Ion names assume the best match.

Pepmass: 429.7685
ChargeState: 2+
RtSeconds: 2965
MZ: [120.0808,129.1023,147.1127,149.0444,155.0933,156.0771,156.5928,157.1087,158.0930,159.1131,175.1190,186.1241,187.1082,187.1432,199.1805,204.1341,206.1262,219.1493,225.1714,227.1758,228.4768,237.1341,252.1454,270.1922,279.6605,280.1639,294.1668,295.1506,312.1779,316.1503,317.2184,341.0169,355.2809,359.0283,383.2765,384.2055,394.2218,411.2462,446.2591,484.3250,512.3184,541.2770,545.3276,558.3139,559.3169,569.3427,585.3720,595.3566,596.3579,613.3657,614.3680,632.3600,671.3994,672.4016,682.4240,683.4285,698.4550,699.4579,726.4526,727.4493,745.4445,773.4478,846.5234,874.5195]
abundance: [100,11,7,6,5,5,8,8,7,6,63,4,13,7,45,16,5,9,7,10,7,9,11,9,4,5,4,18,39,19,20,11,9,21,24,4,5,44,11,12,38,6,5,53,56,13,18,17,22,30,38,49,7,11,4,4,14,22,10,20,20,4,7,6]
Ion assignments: 129.1023 y1-H2O; 147.1127 y1; 186.1241 y2-H2O; 187.1082 y2-NH3; 199.1805 a2; 204.1341 y2; 227.1758 b2; 317.2184 y3; 446.2591 y4; 545.3276 y5; 632.3600 y6; 745.4445 y7
Possible sequences:
* ILSVELGK	confident, 99%
Mods: none
Elemental formula: C39H71N9O12
Monoisotopic mass: 857.5222 Da
Share of listed intensity explained: 19%
Bonds covered: 7 of 7
Protein match: Acyl-CoA (8-3)-desaturase (FADS1, O60427)
Position in protein: 244-251
Protein's organism: Homo sapiens
Order not shown by the fragments: none
Likely also present: RLLETLFVHR, charge 3, m/z 428.59; its peaks: 175.1190 y1; 270.1922 b2; 312.1779 y2; 383.2765 b3; 411.2462 y3; 512.3184 b4; 558.3139 y4; 613.3657 b5; 671.3994 y5; 726.4526 b6

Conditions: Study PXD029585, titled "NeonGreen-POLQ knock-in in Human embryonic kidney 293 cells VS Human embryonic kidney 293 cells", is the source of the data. Derived from Homo sapiens. Experimental condition: strain: HEK-293T; material: nuclear extract; extract: mNeonGreen-Trap immunoprecipitation. The proteins were cleaved with trypsin. Tandem mass spectra were obtained on Orbitrap Exploris 480 by means of HCD fragmentation.